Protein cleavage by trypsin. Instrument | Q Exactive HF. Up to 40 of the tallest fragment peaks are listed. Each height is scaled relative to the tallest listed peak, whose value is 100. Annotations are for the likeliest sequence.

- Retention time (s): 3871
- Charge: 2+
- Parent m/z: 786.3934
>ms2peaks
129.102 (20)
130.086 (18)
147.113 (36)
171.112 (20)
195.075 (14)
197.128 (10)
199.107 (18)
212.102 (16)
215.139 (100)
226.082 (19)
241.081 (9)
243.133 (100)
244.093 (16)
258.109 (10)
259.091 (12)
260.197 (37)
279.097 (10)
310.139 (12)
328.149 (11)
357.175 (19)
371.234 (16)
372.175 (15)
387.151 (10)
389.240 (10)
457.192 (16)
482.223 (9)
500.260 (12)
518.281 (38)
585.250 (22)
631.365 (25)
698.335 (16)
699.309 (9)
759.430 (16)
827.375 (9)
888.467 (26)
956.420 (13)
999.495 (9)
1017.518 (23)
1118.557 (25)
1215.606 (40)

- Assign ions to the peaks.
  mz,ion
147.113,y1
260.197,y2
389.240,y3
518.281,y4
631.365,y5
759.430,y6
888.467,y7
1118.557,y9
1215.606,y10
243.133,b2
357.175,b3
129.102,y1-H2O
130.086,y1-NH3
999.495,y8-H2O
215.139,a2
171.112,int PT-CO
199.107,int PT
212.102,int NP
226.082,int EN-H2O
241.081,int EE-H2O
244.093,int EN
258.109,int EQ
259.091,int EE
310.139,int PTE-H2O
328.149,int PTE
372.175,int IEE
387.151,int EEQ
457.192,int PTEE
585.250,int PTEEQ
698.335,int PTEEQI

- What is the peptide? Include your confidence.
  {"LENPTEEQIEEIK": 0.99}

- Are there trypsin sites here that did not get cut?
  No missed sites.